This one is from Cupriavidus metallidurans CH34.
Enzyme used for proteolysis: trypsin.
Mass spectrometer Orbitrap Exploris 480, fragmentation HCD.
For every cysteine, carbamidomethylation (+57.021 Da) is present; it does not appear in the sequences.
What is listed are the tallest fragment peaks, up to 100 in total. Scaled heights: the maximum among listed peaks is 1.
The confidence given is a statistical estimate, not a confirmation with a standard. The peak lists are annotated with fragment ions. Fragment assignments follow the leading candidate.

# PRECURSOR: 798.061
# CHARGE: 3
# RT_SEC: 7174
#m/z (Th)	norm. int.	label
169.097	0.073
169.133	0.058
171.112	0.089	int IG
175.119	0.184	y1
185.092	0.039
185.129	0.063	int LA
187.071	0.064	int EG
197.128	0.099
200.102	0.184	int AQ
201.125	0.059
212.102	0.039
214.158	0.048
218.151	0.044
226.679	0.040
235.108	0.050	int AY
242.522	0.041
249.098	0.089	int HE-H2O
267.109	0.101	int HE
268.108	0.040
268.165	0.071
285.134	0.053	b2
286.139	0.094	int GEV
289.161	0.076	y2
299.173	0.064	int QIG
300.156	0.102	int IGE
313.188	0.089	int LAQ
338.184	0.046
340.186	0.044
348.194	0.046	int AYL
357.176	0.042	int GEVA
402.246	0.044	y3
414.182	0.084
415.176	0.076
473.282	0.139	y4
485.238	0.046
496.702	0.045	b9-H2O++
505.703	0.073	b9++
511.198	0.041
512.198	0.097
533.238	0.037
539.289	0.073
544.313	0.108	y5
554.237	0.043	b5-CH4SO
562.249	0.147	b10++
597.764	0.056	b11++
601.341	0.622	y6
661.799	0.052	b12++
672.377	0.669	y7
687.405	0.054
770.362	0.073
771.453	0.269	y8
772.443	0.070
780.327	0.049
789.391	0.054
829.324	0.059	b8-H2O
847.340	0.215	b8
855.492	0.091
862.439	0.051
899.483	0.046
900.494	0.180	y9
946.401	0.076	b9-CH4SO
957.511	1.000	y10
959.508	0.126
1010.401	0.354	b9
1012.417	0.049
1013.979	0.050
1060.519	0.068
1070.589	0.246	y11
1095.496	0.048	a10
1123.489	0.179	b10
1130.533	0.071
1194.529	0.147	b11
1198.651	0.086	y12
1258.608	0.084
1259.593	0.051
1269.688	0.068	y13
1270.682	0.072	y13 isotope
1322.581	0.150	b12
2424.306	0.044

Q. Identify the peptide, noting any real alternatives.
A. FHEGM(ox)GTAYLAQIGEVAGAALNR
Estimated confidence: 99%

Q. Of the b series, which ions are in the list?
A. b2, b8, b9, b10, b11 and b12.

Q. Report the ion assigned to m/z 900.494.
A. The m/z 900.494 peak is y9, meaning the last 9 residues (EVAGAALNR), charge 1+.

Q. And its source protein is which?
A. DUF484 family protein (Rmet_0056, Q1LSD4), residues 198 to 220.

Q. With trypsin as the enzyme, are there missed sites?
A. No site was missed.